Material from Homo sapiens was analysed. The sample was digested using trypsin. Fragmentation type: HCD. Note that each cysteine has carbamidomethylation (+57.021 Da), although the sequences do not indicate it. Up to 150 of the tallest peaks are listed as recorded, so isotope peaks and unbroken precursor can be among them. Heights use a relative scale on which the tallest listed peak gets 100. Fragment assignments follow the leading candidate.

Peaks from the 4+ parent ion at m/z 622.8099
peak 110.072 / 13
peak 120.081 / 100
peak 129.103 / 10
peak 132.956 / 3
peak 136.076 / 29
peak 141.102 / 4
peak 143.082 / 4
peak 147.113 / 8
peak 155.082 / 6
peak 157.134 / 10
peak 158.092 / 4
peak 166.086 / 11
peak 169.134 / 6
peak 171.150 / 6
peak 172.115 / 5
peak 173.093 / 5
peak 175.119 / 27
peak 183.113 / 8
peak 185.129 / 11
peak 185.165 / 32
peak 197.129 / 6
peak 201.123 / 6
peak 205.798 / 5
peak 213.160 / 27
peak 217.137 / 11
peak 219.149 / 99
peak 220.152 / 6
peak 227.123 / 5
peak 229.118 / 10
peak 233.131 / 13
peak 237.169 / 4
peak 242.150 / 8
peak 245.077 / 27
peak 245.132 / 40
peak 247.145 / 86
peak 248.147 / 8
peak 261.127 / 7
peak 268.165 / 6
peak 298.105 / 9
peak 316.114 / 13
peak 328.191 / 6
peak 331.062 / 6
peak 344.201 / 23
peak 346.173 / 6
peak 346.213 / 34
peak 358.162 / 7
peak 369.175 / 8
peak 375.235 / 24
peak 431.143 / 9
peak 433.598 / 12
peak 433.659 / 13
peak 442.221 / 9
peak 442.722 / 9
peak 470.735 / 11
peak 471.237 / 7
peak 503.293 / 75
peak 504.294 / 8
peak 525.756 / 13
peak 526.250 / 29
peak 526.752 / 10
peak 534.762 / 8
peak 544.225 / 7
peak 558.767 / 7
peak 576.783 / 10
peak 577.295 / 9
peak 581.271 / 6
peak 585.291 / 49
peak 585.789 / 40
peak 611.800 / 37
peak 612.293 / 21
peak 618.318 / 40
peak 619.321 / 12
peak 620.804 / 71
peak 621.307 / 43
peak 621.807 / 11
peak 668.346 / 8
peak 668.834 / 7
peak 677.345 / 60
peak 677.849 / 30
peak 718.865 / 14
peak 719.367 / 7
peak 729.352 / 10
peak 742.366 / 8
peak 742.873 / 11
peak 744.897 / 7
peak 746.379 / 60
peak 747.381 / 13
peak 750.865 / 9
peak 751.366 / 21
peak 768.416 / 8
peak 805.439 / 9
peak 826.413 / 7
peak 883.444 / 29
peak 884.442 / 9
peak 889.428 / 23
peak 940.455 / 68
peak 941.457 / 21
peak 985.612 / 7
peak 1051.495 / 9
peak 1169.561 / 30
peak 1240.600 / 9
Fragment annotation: 175.12 y1 | 375.24 y3 | 503.29 y4 | 618.32 y5 | 746.38 y6 | 883.44 y7 | 442.22 y7²⁺ | 940.46 y8 | 470.74 y8²⁺ | 534.76 y9²⁺ | 1169.56 y10 | 585.29 y10²⁺ | 1240.60 y11 | 620.80 y11²⁺ | 677.35 y12²⁺ | 750.87 y13²⁺ | 247.15 b2 | 346.21 b3 | 889.43 b8 | 158.09 y1-NH3 | 729.35 y6-NH3 | 1051.50 y9-NH3 | 525.76 y9-H2O²⁺ | 526.25 y9-NH3²⁺ | 611.80 y11-H2O²⁺ | 612.29 y11-NH3²⁺ | 668.35 y12-H2O²⁺ | 668.83 y12-NH3²⁺ | 718.87 y13-CH4SO²⁺ | 219.15 a2 | 155.08 internal-AT-H2O | 157.13 internal-IA-CO | 173.09 internal-AT | 183.11 internal-SI-H2O | 185.13 internal-IA | 185.17 internal-VL-CO | 201.12 internal-SI | 213.16 internal-VL | 229.12 internal-LD | 233.13 internal-M[+15.9949]I-CO | 245.08 internal-DE | 261.13 internal-M[+15.9949]I | 298.11 internal-DEA-H2O | 316.11 internal-DEA | 358.16 internal-LDE | 431.14 internal-DEAD | 110.07 imm. H | 120.08 imm. F | 220.15 a2+i | 248.15 b2+i | 442.72 y7²⁺+i | 471.24 y8²⁺+i | 504.29 y4+i | 526.75 y9-NH3²⁺+i | 585.79 y10²⁺+i | 619.32 y5+i | 621.31 y11²⁺+i | 621.81 y11²⁺+2i | 677.85 y12²⁺+i | 719.37 y13-CH4SO²⁺+i | 747.38 y6+i | 884.44 y7+i | 941.46 y8+i
ID: VFVLDEADVM[+15.9949]IATQGHQDQSIR
Confidence: almost certain, 99%
Molecular formula: C106H170N30O37S
Monoisotopic mass: 2487.2064 Da
Mass error: +1.6 ppm
Matched intensity: 81%
Bond coverage: 15 of 21
Measured neutral mass: 2487.210 Da
Order taken from the database: V1-F2, L4-D8, S20-I21